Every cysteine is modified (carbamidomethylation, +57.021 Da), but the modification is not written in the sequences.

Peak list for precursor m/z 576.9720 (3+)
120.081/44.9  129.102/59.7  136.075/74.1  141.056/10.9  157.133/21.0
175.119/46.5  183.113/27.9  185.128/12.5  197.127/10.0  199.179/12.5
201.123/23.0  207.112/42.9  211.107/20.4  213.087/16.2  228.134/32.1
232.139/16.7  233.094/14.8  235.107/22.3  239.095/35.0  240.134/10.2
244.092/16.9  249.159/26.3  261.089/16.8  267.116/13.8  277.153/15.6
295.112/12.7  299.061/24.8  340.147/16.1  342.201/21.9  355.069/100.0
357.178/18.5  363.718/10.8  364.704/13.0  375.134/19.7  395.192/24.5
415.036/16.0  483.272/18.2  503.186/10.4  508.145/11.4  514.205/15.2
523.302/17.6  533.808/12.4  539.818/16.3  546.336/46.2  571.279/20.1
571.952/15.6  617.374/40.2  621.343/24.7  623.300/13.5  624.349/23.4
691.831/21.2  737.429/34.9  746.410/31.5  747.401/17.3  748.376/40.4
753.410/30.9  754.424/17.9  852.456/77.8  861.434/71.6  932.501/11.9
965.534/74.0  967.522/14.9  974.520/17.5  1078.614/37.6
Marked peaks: 175.119 y1; 232.139 y2; 523.302 y4; 624.349 y5; 737.429 y6; 852.456 y7; 965.534 y8; 483.272 y8^2+; 1078.614 y9; 539.818 y9^2+; 621.343 y10^2+; 228.134 b2; 357.178 b3; 211.107 b2-17; 340.147 b3-17; 342.201 int ILD; 375.134 int NEM; 136.075 imm Y
Putative IDs: {"LNEMYILDLTYKGR": 0.99}
Modifications: none; Calculated mass: 1727.8916 Da; Precursor error: +1.5 ppm; Share of listed intensity explained: 35%; Bonds covered: 11 of 13; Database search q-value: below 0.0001; Source protein: Inner spore coat protein (BATR1942_18400, A0ABM5M311); Location: 204-217; Protein's organism: Bacillus atrophaeus; Measured neutral mass: 1727.894 Da

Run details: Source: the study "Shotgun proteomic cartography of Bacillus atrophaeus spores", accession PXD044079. Taxonomy: Bacillus atrophaeus ATCC 9372. Experimental condition: strain: ATCC 9372; material: spores; extract: SDS-PAGE single band, trypsin digest. Digestion: trypsin. The spectra were recorded on Q Exactive HF.